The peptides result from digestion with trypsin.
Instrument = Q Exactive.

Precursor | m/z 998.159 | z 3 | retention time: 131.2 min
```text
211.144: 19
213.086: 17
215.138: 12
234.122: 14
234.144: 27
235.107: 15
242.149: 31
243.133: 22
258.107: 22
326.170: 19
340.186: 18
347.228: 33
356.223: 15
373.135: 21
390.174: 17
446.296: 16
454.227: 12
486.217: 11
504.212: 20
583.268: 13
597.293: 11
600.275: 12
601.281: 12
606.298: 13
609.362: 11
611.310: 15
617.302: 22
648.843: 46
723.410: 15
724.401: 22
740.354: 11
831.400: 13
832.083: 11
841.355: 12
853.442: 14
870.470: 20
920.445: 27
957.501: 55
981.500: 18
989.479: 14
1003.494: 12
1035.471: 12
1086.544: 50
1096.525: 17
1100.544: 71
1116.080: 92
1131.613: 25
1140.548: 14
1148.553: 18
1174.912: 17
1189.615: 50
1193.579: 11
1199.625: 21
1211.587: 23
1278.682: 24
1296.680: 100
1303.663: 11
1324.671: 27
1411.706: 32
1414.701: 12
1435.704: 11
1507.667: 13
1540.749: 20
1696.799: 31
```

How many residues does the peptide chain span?
The peptide has 26 residues.

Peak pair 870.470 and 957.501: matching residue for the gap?
The spacing of 87.031 matches serine (S), whose residue mass is 87.032.

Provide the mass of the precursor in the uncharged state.
Neutral mass = 3 × (m/z − 1.00728) = 2991.455 Da.

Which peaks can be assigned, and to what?
ion	m/z
y2	234.144
y3	347.228
y4	446.296
y5	609.362
y7	870.470
y8	957.501
y9	1086.544
y10	1199.625
y11	1296.680
y11^2	648.843
y12	1411.706
y13	1540.749
b5	601.281
b10	1140.548
b11	1211.587
b11^2	606.298
b12	1324.671
b15	1696.799
y4-NH3^2	215.138
y7-NH3	853.442
b2-H2O	213.086
b3-H2O	326.170
b4-H2O	454.227
b5-H2O	583.268
b11-H2O	1193.579
b11-H2O^2	597.293
b13-NH3	1435.704
int(PL)	211.144
int(SF)	235.107
int(LQ)	242.149
int(LE)	243.133
int(QE)	258.107
int(PLE)	340.186
int(QED)	373.135
int(LQED)	486.217

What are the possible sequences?
#1 ETLQEGPKQEALQEDPLESFNYVLSK, good

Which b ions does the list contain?
b5, b10, b11, b12 and b15.

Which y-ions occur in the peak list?
y2, y3, y4, y5, y7, y8, y9, y10, y11, y12 and y13.